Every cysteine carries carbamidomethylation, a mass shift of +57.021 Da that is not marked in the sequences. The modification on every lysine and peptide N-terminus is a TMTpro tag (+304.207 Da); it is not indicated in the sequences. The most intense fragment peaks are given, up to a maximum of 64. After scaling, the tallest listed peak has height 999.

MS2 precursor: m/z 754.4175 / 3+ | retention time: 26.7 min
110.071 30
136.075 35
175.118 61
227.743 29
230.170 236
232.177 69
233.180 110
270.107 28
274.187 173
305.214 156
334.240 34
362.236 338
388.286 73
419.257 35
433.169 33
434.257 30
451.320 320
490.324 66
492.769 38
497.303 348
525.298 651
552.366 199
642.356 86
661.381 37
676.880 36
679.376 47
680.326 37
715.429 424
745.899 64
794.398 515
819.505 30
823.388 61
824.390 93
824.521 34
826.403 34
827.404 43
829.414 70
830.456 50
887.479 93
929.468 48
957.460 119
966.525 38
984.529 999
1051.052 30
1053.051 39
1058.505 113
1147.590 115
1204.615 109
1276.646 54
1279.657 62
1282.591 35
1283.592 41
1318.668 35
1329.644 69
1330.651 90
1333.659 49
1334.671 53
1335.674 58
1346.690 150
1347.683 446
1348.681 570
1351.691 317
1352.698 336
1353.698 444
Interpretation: KLEPCDSNEEK, long shot, 35% or PGM[Oxidation]ERQNRRPGPGGK, long shot, 10% or another sequence or form, toss-up, 55%
Precursor neutral mass: 2260.231 Da
Ions assigned under the best match: intact tag at 305.214, y1+ at 451.320, b3++ at 490.324, y8+ at 1282.591, y8+ iso1 at 1283.592

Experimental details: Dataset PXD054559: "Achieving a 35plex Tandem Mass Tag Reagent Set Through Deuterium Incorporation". In terms of species, the sample is from Homo sapiens. The sample: material: cells. The proteins had been digested by trypsin. How were the ions fragmented? By HCD.